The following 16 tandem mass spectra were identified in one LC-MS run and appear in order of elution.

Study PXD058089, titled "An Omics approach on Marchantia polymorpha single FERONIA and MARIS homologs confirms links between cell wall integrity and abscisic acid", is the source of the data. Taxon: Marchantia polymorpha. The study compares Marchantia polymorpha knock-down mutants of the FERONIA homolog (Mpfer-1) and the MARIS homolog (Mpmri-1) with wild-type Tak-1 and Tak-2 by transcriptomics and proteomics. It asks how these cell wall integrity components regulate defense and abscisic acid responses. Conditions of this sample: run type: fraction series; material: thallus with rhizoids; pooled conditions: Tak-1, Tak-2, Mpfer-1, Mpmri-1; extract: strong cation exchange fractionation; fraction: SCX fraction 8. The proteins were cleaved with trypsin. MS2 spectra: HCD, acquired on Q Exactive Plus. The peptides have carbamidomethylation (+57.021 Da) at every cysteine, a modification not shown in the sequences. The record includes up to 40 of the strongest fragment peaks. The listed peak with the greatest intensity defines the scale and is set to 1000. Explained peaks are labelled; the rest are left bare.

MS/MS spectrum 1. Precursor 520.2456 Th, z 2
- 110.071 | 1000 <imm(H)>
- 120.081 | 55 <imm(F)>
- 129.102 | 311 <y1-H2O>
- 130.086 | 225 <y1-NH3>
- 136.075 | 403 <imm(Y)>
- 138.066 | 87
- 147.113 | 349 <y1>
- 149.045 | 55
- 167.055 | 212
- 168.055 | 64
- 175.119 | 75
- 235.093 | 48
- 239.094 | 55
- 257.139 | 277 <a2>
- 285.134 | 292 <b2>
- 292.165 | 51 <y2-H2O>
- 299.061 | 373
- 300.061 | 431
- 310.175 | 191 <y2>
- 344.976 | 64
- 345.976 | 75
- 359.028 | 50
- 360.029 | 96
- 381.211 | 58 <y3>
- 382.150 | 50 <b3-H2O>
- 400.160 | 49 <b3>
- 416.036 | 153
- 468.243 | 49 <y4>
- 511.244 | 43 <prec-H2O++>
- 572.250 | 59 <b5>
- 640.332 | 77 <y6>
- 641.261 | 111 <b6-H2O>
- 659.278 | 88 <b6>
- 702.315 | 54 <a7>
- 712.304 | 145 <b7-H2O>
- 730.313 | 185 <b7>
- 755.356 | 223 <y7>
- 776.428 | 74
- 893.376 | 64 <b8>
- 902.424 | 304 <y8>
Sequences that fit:
* HFDTASAYK (99%)
Precursor error: -0.4 ppm; Backbone bonds with an ion: 7 of 8

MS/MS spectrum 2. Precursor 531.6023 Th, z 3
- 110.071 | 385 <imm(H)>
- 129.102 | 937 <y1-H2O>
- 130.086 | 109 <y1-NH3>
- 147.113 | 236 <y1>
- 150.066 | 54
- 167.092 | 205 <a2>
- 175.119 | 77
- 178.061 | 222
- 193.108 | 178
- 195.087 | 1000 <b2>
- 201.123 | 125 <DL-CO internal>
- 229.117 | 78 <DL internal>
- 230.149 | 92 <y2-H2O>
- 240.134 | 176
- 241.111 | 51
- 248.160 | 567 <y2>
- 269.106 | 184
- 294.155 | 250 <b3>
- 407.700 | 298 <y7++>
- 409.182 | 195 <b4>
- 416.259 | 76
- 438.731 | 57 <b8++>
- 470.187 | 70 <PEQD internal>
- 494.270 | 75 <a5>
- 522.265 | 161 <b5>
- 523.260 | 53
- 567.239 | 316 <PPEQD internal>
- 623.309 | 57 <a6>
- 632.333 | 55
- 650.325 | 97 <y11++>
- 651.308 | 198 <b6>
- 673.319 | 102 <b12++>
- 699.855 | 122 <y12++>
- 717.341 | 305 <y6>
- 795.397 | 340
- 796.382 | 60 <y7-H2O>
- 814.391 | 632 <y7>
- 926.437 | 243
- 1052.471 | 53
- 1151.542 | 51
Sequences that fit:
* GHVDLEKPPEQDTK (99%)
Precursor error: +0.5 ppm; Backbone bonds with an ion: 9 of 13; Protein: SAP domain-containing protein (AXG93_4363s1020, A0A176W2N2); Organism: Marchantia polymorpha
Looks chimeric with: HMYTDIQR, charge 2, m/z 532.25; its peaks: 175.12 (y1); 269.11 (b2); 416.26 (y3); 632.33 (y5); 795.40 (y6); 926.44 (y7)

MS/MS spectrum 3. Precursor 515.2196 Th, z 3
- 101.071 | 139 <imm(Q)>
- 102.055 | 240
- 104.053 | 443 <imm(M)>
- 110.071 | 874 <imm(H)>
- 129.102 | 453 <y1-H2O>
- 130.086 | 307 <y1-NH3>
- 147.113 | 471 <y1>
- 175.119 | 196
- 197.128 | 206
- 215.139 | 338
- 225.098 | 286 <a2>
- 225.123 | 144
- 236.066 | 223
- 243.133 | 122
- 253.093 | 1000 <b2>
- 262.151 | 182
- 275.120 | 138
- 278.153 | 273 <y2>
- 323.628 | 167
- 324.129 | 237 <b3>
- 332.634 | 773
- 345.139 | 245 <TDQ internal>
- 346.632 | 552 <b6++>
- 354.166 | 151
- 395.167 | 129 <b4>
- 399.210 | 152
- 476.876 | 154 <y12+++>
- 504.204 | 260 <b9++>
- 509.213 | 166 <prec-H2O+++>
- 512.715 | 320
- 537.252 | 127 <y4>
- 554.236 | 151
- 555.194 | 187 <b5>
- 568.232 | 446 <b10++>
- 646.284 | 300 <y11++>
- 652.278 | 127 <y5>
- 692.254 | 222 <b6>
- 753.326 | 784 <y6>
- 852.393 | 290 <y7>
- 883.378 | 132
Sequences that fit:
* DHAACHVTDQMMK (99%)
Precursor error: -0.5 ppm; Backbone bonds with an ion: 12 of 12

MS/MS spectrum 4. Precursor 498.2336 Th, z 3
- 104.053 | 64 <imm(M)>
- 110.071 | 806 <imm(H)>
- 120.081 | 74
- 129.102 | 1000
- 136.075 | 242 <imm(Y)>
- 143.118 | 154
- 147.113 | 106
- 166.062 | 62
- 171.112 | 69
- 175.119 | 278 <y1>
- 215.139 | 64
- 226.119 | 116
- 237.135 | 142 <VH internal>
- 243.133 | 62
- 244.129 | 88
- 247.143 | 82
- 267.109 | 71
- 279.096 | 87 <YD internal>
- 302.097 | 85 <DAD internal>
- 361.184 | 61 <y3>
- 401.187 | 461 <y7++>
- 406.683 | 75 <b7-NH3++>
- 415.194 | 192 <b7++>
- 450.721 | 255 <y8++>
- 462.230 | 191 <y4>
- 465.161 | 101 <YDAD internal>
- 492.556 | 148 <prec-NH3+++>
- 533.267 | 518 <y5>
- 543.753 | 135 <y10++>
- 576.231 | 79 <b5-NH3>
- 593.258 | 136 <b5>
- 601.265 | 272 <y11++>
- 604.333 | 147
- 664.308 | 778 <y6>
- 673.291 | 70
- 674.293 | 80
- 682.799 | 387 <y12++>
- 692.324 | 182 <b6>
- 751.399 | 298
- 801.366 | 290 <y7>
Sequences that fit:
* KYDADVHMATGER (99%)
Precursor error: +0.9 ppm; Backbone bonds with an ion: 10 of 12

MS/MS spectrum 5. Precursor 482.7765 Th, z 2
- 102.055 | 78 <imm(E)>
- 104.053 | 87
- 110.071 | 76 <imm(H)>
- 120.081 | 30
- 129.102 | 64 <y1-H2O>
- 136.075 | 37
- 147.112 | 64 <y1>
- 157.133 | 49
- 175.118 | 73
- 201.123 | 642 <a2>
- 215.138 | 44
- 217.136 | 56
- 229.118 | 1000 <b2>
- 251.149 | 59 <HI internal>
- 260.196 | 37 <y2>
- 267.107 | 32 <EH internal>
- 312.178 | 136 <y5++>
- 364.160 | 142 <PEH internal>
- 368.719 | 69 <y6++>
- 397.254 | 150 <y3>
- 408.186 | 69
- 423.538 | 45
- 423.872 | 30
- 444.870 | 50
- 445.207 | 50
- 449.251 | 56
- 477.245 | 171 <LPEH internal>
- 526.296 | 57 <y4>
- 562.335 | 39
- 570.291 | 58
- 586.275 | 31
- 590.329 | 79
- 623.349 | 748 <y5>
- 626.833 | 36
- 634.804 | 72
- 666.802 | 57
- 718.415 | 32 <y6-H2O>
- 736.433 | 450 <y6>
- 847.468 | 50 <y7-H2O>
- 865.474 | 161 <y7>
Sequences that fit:
* VELPEHIK (99%)
Precursor error: -0.5 ppm; Backbone bonds with an ion: 7 of 7

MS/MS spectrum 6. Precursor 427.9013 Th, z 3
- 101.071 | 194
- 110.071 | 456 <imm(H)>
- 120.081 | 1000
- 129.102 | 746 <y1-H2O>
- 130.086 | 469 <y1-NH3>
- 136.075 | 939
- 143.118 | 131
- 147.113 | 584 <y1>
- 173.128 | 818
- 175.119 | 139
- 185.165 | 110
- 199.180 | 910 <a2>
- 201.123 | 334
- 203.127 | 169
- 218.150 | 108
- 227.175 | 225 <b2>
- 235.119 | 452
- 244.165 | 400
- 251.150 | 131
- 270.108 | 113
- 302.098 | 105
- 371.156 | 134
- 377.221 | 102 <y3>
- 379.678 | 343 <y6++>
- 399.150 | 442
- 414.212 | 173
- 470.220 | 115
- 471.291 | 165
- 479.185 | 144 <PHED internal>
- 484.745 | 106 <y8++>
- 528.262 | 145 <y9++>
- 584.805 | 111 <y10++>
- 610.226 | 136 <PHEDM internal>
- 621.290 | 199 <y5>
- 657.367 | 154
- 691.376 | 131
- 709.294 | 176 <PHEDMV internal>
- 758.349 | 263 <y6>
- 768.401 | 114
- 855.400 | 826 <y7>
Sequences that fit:
* LLSLPHEDMVK (99%)
Precursor error: +1.7 ppm; Backbone bonds with an ion: 8 of 10

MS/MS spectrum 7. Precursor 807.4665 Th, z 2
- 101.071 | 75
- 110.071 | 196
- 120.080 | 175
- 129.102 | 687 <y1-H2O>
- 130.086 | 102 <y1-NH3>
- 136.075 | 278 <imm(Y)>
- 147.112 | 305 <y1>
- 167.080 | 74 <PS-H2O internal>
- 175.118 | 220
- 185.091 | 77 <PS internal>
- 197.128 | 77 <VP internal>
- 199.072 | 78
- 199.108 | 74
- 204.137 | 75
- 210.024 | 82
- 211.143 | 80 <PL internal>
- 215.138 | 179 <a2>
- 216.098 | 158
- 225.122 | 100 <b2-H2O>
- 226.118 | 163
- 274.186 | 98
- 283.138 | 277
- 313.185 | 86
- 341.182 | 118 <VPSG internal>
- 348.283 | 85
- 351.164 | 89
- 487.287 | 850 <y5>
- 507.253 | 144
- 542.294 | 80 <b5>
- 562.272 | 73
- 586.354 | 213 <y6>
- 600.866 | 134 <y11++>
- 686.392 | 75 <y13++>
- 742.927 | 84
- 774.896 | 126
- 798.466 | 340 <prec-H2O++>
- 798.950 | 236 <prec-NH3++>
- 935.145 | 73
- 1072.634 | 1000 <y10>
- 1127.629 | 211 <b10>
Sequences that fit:
* ELGNKPLYLVPSGVK (90%)
Precursor error: -0.2 ppm; Backbone bonds with an ion: 6 of 14; Protein: Metallo-beta-lactamase domain-containing protein (AXG93_223s1030, A0A176W5F7); Organism: Marchantia polymorpha

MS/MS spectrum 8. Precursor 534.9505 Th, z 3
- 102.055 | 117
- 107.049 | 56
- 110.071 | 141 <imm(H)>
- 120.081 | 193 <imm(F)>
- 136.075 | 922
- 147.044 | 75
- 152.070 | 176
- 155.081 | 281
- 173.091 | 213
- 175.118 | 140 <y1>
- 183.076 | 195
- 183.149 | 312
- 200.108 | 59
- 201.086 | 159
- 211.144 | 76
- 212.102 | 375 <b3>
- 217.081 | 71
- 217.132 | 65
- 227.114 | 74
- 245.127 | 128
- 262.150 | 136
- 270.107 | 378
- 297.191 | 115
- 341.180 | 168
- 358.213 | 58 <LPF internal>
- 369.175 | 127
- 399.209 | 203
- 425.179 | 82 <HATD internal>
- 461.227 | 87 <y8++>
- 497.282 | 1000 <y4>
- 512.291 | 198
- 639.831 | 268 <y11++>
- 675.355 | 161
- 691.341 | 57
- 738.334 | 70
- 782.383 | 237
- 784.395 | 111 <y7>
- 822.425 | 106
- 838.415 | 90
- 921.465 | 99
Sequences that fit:
* GGPLPFLHATDPPQR (90%)
Precursor error: -1.1 ppm; Backbone bonds with an ion: 6 of 14; Protein: Uncharacterized protein (AXG93_399s1250, A0A176WL04); Organism: Marchantia polymorpha

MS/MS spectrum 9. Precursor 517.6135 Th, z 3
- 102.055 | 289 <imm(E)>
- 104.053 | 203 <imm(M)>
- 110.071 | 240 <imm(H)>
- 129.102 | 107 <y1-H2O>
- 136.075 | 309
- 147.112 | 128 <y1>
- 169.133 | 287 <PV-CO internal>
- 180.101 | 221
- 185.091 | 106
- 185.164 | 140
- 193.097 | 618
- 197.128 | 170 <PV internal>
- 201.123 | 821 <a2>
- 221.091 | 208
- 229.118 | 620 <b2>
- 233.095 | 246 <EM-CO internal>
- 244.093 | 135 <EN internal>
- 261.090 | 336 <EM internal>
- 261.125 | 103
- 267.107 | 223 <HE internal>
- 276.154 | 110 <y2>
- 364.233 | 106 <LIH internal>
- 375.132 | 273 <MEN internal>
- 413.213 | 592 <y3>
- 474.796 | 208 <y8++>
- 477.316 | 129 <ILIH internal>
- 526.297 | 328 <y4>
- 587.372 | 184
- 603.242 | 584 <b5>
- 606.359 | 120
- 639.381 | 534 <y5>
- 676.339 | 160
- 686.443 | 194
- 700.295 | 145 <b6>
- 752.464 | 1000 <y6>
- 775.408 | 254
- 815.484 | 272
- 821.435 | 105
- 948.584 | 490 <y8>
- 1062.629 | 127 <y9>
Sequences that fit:
* VEMENPVILIHEK (99%)
Precursor error: +0.8 ppm; Backbone bonds with an ion: 10 of 12

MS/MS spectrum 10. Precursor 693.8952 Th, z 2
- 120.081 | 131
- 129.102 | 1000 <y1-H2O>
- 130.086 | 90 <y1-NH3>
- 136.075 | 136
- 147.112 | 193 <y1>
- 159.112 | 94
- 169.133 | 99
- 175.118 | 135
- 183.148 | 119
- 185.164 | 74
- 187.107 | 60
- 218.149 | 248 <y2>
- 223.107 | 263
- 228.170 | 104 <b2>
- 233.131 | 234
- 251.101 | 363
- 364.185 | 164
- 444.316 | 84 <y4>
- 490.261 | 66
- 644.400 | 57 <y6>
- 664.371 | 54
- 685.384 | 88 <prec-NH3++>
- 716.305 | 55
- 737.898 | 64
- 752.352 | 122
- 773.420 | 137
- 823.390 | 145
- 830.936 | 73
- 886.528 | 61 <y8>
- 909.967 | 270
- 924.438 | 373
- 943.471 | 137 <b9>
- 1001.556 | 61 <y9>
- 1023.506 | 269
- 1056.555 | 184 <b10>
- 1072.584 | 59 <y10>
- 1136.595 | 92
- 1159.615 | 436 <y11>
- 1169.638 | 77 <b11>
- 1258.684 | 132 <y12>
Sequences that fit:
* KVSADELAELIAK (99%)
Precursor error: -0.5 ppm; Backbone bonds with an ion: 10 of 12; Protein: EF-hand domain-containing protein (AXG93_1847s1380, A0A176VIC0); Organism: Marchantia polymorpha

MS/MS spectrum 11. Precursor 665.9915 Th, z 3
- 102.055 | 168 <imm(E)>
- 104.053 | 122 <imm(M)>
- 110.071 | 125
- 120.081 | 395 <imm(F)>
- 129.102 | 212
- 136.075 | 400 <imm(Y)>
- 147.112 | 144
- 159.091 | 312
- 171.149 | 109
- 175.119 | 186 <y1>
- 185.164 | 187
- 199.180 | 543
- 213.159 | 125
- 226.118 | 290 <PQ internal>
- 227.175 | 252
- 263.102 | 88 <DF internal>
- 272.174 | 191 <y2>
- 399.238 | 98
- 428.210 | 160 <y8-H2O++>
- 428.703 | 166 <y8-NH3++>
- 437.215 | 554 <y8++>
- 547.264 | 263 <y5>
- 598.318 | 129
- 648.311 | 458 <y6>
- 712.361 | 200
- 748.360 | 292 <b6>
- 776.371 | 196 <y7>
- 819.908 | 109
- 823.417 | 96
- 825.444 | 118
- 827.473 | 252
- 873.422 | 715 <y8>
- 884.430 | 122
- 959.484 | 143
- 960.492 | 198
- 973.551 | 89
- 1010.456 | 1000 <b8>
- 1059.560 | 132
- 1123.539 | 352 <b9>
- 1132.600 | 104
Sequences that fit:
* YRAEIDFDLPQTGSMPR (99%)
Precursor error: +0.3 ppm; Backbone bonds with an ion: 8 of 16; Protein: Uncharacterized protein (AXG93_638s1410, A0A176W6R4); Organism: Marchantia polymorpha

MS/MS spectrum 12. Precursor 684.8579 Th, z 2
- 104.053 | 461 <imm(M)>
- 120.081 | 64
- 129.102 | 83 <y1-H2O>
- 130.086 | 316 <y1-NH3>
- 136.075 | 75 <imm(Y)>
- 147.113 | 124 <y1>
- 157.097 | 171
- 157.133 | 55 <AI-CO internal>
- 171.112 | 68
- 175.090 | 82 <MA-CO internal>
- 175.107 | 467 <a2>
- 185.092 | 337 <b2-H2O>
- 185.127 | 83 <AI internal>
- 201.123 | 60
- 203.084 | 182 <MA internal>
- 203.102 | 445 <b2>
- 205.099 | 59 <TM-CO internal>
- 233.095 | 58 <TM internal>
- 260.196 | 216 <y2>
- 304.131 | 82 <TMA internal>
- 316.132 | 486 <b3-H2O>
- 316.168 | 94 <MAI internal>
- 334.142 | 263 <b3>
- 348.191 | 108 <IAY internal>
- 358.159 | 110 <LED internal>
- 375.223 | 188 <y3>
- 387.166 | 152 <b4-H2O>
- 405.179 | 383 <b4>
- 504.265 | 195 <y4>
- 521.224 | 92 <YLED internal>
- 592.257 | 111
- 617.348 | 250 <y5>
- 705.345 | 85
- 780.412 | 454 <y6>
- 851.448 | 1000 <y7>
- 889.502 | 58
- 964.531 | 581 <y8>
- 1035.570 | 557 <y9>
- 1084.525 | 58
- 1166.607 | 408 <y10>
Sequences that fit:
* TTMAIAYLEDLK (99%)
Precursor error: +0.4 ppm; Backbone bonds with an ion: 10 of 11

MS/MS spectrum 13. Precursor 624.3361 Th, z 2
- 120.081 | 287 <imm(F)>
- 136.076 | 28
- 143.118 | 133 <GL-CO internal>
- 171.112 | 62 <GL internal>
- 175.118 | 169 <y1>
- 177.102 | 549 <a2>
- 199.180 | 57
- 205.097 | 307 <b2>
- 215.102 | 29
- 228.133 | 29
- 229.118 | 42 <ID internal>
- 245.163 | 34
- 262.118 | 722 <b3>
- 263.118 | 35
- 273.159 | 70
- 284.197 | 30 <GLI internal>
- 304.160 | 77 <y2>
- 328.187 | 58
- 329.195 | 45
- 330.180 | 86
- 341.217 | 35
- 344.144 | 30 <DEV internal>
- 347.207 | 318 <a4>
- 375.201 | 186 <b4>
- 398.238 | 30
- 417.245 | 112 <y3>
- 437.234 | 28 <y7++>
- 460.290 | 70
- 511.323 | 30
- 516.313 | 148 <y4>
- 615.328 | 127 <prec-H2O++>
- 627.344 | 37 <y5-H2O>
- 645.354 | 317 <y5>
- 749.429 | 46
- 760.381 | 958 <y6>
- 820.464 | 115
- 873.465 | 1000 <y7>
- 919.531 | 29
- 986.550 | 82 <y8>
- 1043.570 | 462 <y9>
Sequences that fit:
* GFGLIDEVIER (99%)
Precursor error: +1.5 ppm; Backbone bonds with an ion: 9 of 10

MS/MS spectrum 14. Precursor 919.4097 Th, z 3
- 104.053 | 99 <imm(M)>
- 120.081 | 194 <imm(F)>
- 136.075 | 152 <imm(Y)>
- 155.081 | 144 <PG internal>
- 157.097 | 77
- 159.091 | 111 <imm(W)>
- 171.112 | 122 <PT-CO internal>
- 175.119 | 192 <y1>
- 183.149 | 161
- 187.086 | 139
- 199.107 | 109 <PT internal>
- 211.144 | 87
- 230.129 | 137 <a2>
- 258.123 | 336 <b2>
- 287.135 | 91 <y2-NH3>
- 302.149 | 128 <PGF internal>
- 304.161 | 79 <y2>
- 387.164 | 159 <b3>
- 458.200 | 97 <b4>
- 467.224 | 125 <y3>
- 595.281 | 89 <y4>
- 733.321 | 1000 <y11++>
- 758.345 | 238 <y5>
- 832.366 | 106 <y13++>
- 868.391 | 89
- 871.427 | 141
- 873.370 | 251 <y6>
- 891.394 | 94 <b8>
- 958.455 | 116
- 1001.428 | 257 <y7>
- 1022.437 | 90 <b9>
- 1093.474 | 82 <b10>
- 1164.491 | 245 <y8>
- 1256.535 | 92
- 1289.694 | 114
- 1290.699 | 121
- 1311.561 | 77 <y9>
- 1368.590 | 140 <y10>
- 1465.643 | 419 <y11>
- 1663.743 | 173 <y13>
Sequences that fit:
* AWEAFTGQMAPTPGFYQDYQYER (99%)
Precursor error: +2.2 ppm; Backbone bonds with an ion: 17 of 22; Protein: glucan 1,3-beta-glucosidase (MARPO_0075s0023, A0A2R6WM16); Organism: Marchantia polymorpha

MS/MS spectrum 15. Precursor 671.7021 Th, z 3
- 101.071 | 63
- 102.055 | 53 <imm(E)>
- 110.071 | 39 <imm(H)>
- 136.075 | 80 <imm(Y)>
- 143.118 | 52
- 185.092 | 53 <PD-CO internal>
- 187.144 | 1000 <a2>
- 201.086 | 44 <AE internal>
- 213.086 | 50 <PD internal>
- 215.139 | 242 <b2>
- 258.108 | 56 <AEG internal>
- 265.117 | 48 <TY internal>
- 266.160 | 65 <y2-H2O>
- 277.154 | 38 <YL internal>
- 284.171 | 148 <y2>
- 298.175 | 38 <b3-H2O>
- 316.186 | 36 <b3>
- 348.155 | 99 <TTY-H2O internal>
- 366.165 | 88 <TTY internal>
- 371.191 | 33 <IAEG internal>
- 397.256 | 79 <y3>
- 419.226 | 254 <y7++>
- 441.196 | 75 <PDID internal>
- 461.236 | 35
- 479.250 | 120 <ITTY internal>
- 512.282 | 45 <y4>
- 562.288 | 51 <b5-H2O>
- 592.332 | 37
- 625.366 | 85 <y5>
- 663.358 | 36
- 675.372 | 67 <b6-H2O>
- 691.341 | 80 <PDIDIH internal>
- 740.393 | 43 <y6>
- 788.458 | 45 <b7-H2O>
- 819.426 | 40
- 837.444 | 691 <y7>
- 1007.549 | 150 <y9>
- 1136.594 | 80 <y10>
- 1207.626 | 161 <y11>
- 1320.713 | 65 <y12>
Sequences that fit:
* TITTYLIAEGIPDIDIHK (98%)
Precursor error: +0.7 ppm; Backbone bonds with an ion: 12 of 17

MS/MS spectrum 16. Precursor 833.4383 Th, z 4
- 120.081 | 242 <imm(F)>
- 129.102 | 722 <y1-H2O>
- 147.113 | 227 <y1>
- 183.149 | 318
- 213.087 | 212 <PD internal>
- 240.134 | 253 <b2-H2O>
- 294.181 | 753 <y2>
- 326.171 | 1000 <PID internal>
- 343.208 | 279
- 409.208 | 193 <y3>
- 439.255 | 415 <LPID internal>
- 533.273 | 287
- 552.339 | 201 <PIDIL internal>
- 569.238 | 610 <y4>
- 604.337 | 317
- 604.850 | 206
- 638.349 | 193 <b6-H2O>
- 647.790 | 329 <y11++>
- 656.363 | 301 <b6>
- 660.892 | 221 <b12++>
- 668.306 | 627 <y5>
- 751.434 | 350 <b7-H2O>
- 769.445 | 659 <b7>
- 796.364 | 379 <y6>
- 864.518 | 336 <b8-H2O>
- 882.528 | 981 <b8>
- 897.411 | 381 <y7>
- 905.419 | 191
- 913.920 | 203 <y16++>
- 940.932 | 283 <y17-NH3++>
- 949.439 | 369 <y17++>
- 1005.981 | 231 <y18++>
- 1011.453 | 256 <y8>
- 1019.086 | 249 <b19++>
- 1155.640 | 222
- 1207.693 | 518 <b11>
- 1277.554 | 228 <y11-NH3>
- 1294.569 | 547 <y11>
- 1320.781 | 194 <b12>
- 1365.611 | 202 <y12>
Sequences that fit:
* EKGVELILPIDILAADKFAPDANTQVCDFK (99%)
Precursor error: +0.7 ppm; Backbone bonds with an ion: 17 of 29; Protein: Phosphoglycerate kinase (AXG93_1543s1030, A0A176VXE6); Organism: Marchantia polymorpha